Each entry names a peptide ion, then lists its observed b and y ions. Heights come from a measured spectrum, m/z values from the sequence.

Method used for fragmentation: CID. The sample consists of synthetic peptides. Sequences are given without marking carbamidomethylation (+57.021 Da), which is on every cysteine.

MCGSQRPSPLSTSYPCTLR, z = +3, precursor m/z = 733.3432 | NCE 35
(1552.688 34) (b14)
(1389.625 12) (b13)
(1381.678 7) (y12)
(1302.593 9) (b12)
(1294.646 21) (y11)
(1201.545 36) (b11)
(1197.593 15) (y10)
(1114.513 68) (b10)
(1084.509 173) (y9)
(1033.991 201) (y18²⁺)
(1012.455 111) (b18²⁺)
(1001.429 67) (b9)
(997.477 180) (y8)
(953.976 904) (y17²⁺)
(925.465 153) (y16²⁺)
(905.389 154) (b16²⁺)
(904.376 204) (b8)
(896.429 295) (y7)
(881.949 130) (y15²⁺)
(817.344 129) (b7)
(809.397 442) (y6)
(776.848 344) (b14²⁺)
(720.292 211) (b6)
(695.316 350) (b13²⁺)
(691.343 202) (y12²⁺)
(651.800 224) (b12²⁺)
(647.827 424) (y11²⁺)
(646.334 999) (y5)
(601.276 237) (b11²⁺)
(599.300 80) (y10²⁺)
(564.190 66) (b5)
(557.760 258) (b10²⁺)
(549.281 118) (y4)
(501.218 101) (b9²⁺)
(499.242 50) (y8²⁺)
(452.692 44) (b8²⁺)
(436.132 30) (b4)
(409.176 54) (b7²⁺)
(405.202 51) (y6²⁺)
(389.251 57) (y3)
(349.100 18) (b3)
(323.671 111) (y5²⁺)
(292.078 67) (b2)
(288.203 30) (y2)
(275.144 24) (y4²⁺)

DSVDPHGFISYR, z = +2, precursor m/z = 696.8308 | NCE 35
(1218.543 62) (b11)
(1190.595 16) (y10)
(1091.527 105) (y9)
(1055.479 20) (b10)
(976.500 544) (y8)
(968.447 68) (b9)
(879.447 105) (y7)
(855.363 77) (b8)
(742.388 410) (y6)
(708.295 36) (b7)
(685.367 160) (y5)
(651.273 117) (b6)
(639.317 553) (y11²⁺)
(595.801 117) (y10²⁺)
(546.267 127) (y9²⁺)
(538.298 140) (y4)
(528.243 27) (b10²⁺)
(514.214 40) (b5)
(488.754 999) (y8²⁺)
(440.227 234) (y7²⁺)
(428.185 17) (b8²⁺)
(425.214 143) (y3)
(417.162 153) (b4)
(338.182 37) (y2)
(326.140 9) (b6²⁺)
(302.135 25) (b3)
(203.066 15) (b2)

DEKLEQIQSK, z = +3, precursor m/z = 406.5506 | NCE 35
(984.500 1) (b8)
(973.568 1) (y8)
(856.441 10) (b7)
(845.473 9) (y7)
(743.357 206) (b6)
(732.389 9) (y6)
(615.298 167) (b5)
(603.346 234) (y5)
(551.809 113) (y9²⁺)
(536.269 76) (b9²⁺)
(492.753 54) (b8²⁺)
(487.287 999) (y8²⁺)
(486.256 137) (b4)
(475.287 722) (y4)
(428.724 125) (b7²⁺)
(372.182 468) (b6²⁺)
(362.203 623) (y3)
(308.153 136) (b5²⁺)
(302.177 135) (y5²⁺)
(245.077 316) (b2)
(238.147 96) (y4²⁺)
(234.145 117) (y2)
(187.090 14) (b3²⁺)
(147.113 63) (y1)

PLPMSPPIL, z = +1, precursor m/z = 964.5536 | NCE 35
(833.459 529) (b8)
(754.417 813) (y7)
(720.375 73) (b7)
(657.364 13) (y6)
(623.322 185) (b6)
(526.324 227) (y5)
(526.269 227) (b5)
(439.292 999) (y4)
(439.237 999) (b4)
(342.239 66) (y3)
(308.197 25) (b3)

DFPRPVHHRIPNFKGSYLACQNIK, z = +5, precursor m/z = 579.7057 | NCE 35
(1352.733 1) (b11)
(1281.662 1) (y11)
(1190.129 1) (y20²⁺)
(1153.567 6) (y10)
(1142.597 1) (b9)
(1141.602 1) (y19²⁺)
(1096.546 3) (y9)
(1081.574 1) (b18²⁺)
(1009.514 8) (y8)
(986.495 8) (b8)
(955.009 2) (y16²⁺)
(943.500 5) (b16²⁺)
(879.108 156) (b22³⁺)
(878.140 3) (y22³⁺)
(876.959 8) (y15²⁺)
(871.474 32) (b14²⁺)
(849.437 40) (b7)
(846.450 46) (y7)
(845.789 10) (y21³⁺)
(841.094 66) (b21³⁺)
(820.417 36) (y14²⁺)
(807.426 38) (b13²⁺)
(798.408 117) (b20³⁺)
(761.404 21) (y19³⁺)
(745.064 587) (b19³⁺)
(733.366 754) (y6)
(728.381 72) (y18³⁺)
(721.385 313) (b18³⁺)
(712.378 113) (b6)
(683.690 451) (b17³⁺)
(682.695 224) (y17³⁺)
(676.870 72) (b11²⁺)
(662.329 999) (y5)
(641.335 23) (y11²⁺)
(637.009 28) (y16³⁺)
(629.336 269) (b16³⁺)
(628.344 120) (b10²⁺)
(613.309 16) (b5)
(600.325 98) (b15³⁺)
(584.975 18) (y15³⁺)
(571.802 104) (b9²⁺)
(548.776 69) (y9²⁺)
(538.620 19) (b13³⁺)
(516.257 54) (b4)
(514.929 30) (y13³⁺)
(505.260 11) (y8²⁺)
(502.298 278) (y4)
(489.597 24) (b12³⁺)
(476.915 10) (y12³⁺)
(451.583 20) (b11³⁺)
(425.222 100) (b7²⁺)
(423.729 52) (y7²⁺)
(419.232 8) (b10³⁺)
(381.537 13) (b9³⁺)
(374.240 60) (y3)
(367.187 182) (y6²⁺)
(360.155 1) (b3)
(356.692 14) (b6²⁺)
(331.668 159) (y5²⁺)
(329.503 8) (b8³⁺)
(307.158 2) (b5²⁺)
(283.817 7) (b7³⁺)
(263.103 88) (b2)
(260.197 24) (y2)

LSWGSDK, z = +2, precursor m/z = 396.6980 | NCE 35
(679.305 255) (y6)
(646.283 16) (b6)
(592.273 999) (y5)
(531.256 2) (b5)
(444.224 6) (b4)
(406.193 164) (y4)
(387.203 13) (b3)
(349.172 19) (y3)
(340.156 6) (y6²⁺)
(296.640 100) (y5²⁺)
(262.140 5) (y2)
(201.123 299) (b2)
(147.113 8) (y1)

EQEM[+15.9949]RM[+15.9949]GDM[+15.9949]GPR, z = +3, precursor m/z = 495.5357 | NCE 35
(894.344 4) (b7)
(837.323 8) (b6)
(795.312 27) (y7)
(678.279 50) (y11²⁺)
(648.277 203) (y6)
(614.249 347) (y10²⁺)
(607.218 15) (b10²⁺)
(591.255 104) (y5)
(578.707 37) (b9²⁺)
(549.728 216) (y9²⁺)
(534.186 8) (b4)
(505.189 41) (b8²⁺)
(476.229 999) (y4)
(476.210 999) (y8²⁺)
(419.165 108) (b6²⁺)
(398.160 125) (y7²⁺)
(345.647 6) (b5²⁺)
(329.193 181) (y3)
(324.642 59) (y6²⁺)
(296.131 24) (y5²⁺)
(272.172 55) (y2)
(258.108 34) (b2)
(238.618 32) (y4²⁺)
(175.119 19) (y1)
(165.100 4) (y3²⁺)

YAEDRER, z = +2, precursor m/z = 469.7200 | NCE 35
(775.369 3) (y6)
(764.321 410) (b6)
(704.332 16) (y5)
(635.278 77) (b5)
(575.290 52) (y4)
(479.177 135) (b4)
(460.263 999) (y3)
(388.188 124) (y6²⁺)
(382.664 26) (b6²⁺)
(364.150 69) (b3)
(352.670 119) (y5²⁺)
(304.162 157) (y2)
(288.148 474) (y4²⁺)
(235.108 117) (b2)
(175.119 252) (y1)